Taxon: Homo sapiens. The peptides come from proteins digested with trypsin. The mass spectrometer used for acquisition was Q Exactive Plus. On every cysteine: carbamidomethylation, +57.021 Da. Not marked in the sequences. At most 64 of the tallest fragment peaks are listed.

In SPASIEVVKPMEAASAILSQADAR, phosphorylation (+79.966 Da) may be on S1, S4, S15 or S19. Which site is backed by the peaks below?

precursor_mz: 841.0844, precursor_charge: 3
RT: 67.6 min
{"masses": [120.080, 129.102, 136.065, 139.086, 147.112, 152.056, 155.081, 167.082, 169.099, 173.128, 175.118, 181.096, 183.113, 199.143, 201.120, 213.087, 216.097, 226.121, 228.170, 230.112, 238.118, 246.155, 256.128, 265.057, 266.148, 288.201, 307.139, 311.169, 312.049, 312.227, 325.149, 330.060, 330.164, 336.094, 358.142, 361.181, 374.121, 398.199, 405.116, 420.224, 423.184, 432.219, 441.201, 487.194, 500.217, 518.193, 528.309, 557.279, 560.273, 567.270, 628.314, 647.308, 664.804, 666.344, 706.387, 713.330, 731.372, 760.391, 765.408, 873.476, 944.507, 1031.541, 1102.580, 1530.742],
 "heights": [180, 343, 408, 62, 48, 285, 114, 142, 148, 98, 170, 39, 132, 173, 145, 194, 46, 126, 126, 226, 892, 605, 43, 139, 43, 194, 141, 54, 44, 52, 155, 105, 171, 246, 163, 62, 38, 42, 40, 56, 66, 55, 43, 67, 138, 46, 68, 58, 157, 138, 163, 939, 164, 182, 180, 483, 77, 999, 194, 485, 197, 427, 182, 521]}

It sits on S1: S[Phospho]PASIEVVKPMEAASAILSQADAR. A modification at S1 accounts for b2 at 265.057 and b3 at 336.094, whereas one at S4 does not. b3 at 336.094, y10 at 1031.541 and y15 at 1530.742 will fit S1 but will not fit S15. Ion(s) y6 at 647.308, y7 at 760.391 and y15 at 1530.742: match for S1, no match for S19.

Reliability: very strong, 98%
Peak annotations: 175.118 is y1; 246.155 is y2; 361.181 is y3; 181.096 is y3^2; 432.219 is y4; 560.273 is y5; 647.308 is y6; 760.391 is y7; 873.476 is y8; 944.507 is y9; 1031.541 is y10; 1102.580 is y11; 1530.742 is y15; 265.057 is b2; 336.094 is b3; 167.082 is b2-H3PO4; 238.118 is b3-H3PO4; 325.149 is b4-H3PO4; 405.116 is b4-H2O; 518.193 is b5-H2O; 567.270 is b6-H3PO4; 666.344 is b7-H3PO4; 765.408 is b8-H3PO4; 199.143 is int. VV; 216.097 is int. SQ; 228.170 is int. VK; 230.112 is int. AAS; 256.128 is int. PAS; 330.164 is int. SIE; 358.142 is int. PME; 500.217 is int. PMEAA